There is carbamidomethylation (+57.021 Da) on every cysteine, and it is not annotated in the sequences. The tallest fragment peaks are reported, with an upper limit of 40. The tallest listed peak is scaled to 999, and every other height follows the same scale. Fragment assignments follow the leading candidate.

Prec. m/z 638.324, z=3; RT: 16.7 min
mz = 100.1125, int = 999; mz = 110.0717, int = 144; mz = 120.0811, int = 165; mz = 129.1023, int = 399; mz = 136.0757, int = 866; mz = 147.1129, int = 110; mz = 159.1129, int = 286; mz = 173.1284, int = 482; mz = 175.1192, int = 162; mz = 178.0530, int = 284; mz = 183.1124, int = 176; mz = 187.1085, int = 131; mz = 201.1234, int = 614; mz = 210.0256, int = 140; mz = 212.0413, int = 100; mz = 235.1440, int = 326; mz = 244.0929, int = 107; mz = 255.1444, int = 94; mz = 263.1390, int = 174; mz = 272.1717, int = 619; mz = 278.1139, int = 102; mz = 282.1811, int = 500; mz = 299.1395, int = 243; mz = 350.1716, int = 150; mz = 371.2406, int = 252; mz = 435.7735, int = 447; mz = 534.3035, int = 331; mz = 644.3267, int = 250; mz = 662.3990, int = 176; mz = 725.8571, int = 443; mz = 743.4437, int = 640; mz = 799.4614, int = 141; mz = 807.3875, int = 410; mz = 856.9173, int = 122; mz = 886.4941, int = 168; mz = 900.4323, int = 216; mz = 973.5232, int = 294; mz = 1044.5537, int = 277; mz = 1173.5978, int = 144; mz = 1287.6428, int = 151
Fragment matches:
mz,ion
175.1192,y1 +R
272.1717,y2 +P
371.2406,y3 +V
534.3035,y4 +Y
662.3990,y5 +K
799.4614,y6 +H
886.4941,y7 +S
973.5232,y8 +S
1044.5537,y9 +A
1173.5978,y10 +E
1287.6428,y11 +N
644.3267,y11++
725.8571,y12++ +Y
807.3875,y13++ +Y
856.9173,y14++ +V
900.4323,y15++ +S
201.1234,b2 +IS
255.1444,y2-NH3
183.1124,b2-H2O
282.1811,b3-H2O
173.1284,a2
159.1129,internal SV-CO
187.1085,internal SV
235.1440,internal VY-CO
244.0929,internal NE
263.1390,internal VY
278.1139,internal YN
350.1716,internal SVY
110.0717,H immonium
136.0757,Y immonium
Possible sequences:
1) ISVYYNEASSHKYVPR (99%)
Elemental formula: C87H129N23O26
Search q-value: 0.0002
Source protein: Tubulin beta-3 chain (Tubb3, Q9ERD7)
Organism: Mus musculus
Measured neutral mass: 1911.950 Da
Order not fixed by the main ion series: none

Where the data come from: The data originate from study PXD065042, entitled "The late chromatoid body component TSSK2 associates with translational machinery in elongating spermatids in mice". The sample under study is from Mus musculus. Recorded for this sample: strain: C57BL/6; material: testis lysate; treatment: anti-TSSK2 immunoprecipitation; extract: co-immunoprecipitation on Protein G beads. The digestion used trypsin. The mass spectrometer used was Q Exactive HF, with HCD as the fragmentation method.